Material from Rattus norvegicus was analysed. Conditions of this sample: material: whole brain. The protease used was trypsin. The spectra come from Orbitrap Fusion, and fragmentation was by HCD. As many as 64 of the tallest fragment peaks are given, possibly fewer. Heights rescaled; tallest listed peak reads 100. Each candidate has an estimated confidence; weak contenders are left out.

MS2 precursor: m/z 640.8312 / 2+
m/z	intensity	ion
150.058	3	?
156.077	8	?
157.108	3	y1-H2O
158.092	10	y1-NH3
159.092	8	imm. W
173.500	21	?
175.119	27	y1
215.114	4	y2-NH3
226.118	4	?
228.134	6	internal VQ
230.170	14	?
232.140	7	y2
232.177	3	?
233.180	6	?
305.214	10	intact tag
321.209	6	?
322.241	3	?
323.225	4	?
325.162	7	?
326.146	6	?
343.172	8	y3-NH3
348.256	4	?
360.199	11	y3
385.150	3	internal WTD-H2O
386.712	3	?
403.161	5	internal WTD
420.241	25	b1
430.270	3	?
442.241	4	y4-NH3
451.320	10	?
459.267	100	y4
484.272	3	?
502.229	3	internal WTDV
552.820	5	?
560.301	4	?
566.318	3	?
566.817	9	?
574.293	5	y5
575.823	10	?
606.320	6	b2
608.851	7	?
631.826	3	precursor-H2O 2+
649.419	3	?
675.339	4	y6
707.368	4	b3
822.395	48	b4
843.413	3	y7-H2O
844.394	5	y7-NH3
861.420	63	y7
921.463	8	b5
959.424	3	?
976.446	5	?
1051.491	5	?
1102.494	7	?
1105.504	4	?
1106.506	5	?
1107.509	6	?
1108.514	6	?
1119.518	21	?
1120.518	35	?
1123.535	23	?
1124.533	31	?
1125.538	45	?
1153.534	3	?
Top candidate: [TMTpro]-DWTDVQGR
Confidence in the match: 0.99
PTMs: a TMTpro tag on the N-terminus
Formula: C49[13C]7H86N14[15N]2O18
Calculated mass: 1279.6482 Da
Error: -0.2 ppm
Matched intensity: 52%
Bond coverage: 7 of 7
Observed mass: 1279.648 Da
Residues whose order the peaks leave open: none